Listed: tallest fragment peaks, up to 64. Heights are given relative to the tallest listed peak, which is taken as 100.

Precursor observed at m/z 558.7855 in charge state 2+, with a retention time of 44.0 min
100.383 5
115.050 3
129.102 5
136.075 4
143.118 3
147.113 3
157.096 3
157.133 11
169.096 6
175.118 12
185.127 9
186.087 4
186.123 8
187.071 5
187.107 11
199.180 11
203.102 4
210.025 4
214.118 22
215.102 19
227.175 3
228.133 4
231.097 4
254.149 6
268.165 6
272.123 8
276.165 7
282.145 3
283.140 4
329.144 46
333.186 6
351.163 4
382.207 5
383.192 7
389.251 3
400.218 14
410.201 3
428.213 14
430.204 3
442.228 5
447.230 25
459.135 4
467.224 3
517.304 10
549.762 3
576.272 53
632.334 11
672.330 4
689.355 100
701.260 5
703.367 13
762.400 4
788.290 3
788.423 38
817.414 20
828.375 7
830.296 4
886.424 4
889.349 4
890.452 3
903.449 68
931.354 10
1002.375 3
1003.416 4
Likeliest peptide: GGVDVLENGTR
Probability correct: 0.99
Calculated monoisotopic mass: 1115.5571 Da; Error: -0.6 ppm; Backbone bonds with an ion: 9 of 10; Neutral mass: 1115.556 Da; Residues the ladder does not order: none
Assignments:
* 175.12 = y1
* 276.17 = y2
* 333.19 = y3
* 447.23 = y4
* 576.27 = y5
* 689.36 = y6
* 788.42 = y7
* 903.45 = y8
* 115.05 = b2
* 214.12 = b3
* 329.14 = b4
* 428.21 = b5
* 430.20 = y4-NH3
* 672.33 = y6-NH3
* 886.42 = y8-NH3
* 410.20 = b5-H2O
* 186.12 = a3
* 400.22 = a5
* 129.10 = GV-CO internal
* 157.10 = GV internal
* 187.11 = VD-CO internal
* 215.10 = VD internal
* 272.12 = GVD internal

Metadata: The biological source of the sample is Marchantia polymorpha. Cleaved with trypsin. Data were collected with HCD fragmentation on Q Exactive Plus.